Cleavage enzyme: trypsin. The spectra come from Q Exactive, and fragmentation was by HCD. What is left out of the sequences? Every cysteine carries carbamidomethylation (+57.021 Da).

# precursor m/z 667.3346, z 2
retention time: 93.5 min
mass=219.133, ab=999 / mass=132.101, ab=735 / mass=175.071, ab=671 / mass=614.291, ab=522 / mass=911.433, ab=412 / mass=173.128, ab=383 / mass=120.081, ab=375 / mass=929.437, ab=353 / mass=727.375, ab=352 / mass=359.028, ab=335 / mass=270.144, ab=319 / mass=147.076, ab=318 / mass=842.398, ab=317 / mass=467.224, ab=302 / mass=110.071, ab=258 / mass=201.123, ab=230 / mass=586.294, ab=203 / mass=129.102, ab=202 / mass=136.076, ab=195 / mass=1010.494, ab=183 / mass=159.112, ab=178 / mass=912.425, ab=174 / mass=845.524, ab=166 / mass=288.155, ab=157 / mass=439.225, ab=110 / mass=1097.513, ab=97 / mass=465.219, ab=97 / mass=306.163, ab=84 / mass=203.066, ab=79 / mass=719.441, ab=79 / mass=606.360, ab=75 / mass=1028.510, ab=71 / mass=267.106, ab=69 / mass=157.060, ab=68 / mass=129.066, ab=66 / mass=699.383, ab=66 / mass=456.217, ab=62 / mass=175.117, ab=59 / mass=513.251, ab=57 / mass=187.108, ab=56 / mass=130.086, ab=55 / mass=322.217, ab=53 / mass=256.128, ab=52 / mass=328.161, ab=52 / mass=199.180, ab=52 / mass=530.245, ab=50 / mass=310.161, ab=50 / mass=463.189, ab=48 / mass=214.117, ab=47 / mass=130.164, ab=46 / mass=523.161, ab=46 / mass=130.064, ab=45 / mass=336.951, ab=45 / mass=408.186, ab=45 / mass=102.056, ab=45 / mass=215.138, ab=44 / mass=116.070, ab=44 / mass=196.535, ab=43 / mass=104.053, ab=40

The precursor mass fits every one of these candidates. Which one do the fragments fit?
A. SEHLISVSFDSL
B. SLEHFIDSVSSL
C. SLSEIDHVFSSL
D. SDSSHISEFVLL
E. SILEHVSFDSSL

Select B (SLEHFIDSVSSL).

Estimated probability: 0.99
Peak identities:
ion	m/z
immonium E	102.056
immonium H	110.071
immonium F	120.081
y1	132.101
SS-CO internal	147.076
SS-H2O internal	157.060
SV-CO internal	159.112
a2	173.128
SS internal	175.071
SV internal	187.108
b2	201.123
DS internal	203.066
y2	219.133
EH internal	267.106
y3-H2O	288.155
y3	306.163
a4	439.225
b8-H2O++	456.217
b8++	465.219
b4	467.224
a5	586.294
b5	614.291
a6	699.383
b6	727.375
b7	842.398
b8	929.437
b9-H2O	1010.494
b9	1028.510
b10-H2O	1097.513